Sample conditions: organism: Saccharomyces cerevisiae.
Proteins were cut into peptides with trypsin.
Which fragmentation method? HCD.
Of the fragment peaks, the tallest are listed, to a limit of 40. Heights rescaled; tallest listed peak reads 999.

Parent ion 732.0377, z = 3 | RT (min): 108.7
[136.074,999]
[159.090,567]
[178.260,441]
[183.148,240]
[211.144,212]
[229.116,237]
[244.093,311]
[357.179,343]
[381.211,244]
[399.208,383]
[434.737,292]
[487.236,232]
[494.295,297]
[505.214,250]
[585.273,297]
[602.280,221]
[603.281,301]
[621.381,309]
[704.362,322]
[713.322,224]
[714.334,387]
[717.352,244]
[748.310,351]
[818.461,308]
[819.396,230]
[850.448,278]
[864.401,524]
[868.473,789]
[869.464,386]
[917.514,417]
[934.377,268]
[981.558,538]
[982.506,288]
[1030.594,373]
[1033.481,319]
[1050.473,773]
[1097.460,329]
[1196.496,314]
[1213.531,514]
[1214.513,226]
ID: none found
Observed mass: 2193.091 Da